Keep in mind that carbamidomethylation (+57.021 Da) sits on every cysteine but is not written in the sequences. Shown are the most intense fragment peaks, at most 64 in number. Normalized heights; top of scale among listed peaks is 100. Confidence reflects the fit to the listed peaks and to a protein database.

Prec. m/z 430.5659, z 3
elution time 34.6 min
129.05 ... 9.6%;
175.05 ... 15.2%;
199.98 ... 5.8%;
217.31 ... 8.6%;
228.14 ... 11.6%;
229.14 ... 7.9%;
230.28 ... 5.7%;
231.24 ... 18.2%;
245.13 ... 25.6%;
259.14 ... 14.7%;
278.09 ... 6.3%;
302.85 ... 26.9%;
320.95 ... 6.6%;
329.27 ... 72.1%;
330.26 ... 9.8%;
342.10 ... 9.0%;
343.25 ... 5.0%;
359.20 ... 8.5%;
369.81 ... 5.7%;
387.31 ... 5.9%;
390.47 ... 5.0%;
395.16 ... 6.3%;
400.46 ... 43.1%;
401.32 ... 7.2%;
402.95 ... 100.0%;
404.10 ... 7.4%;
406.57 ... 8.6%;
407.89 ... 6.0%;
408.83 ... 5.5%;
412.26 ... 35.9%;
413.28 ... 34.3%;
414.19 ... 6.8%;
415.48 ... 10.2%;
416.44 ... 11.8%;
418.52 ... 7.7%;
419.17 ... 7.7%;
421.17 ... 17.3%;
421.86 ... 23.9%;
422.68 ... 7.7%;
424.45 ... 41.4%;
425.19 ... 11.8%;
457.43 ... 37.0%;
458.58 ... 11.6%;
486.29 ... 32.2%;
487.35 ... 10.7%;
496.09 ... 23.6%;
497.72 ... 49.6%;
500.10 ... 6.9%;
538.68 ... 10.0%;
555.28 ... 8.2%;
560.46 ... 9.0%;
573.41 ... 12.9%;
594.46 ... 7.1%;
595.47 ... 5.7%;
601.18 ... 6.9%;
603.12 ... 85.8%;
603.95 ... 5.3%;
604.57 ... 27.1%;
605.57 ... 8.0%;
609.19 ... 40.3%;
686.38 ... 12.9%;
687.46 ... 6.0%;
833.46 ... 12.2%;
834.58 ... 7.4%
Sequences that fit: {"KAQEM[Oxidation]LGLVER": 0.95}
Formula: C54H96N16O18S
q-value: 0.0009
Source protein: EDRF1 N-terminal domain-containing protein (Tb08.4A8.160, Q57UZ5)
Location: 472-482
Residues whose order the peaks leave open: K1-A2, Q3-E4, G7-L8, V9-E10
Fragment annotation: 175.05: y1 | 199.98: b2 | 302.85: b5++ | 359.20: b6++ | 402.95: y3 | 404.10: y3 iso1 | 457.43: b4 | 458.58: b4 iso1 | 573.41: y5 | 686.38: y6 | 687.46: y6 iso1 | 833.46: y7 | 834.58: y7 iso1

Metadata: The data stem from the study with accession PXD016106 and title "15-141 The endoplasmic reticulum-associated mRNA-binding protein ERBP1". This sample is of Trypanosoma brucei origin. The study characterises the Trypanosoma brucei ER-associated mRNA-binding protein ERBP1. Proteins co-purifying with TAP-tagged ERBP1 from bloodstream-form cells were identified by LC-MS in three independent experiments, with TAP-GFP cell lines as control. The sample: material: bloodstream-form cells, affinity-purified protein complexes; extract: tandem affinity purification eluate. Proteolytic enzyme: trypsin. Acquisition: CID on LTQ Orbitrap. Low-resolution MS/MS; allow 0.5 m/z on fragment masses.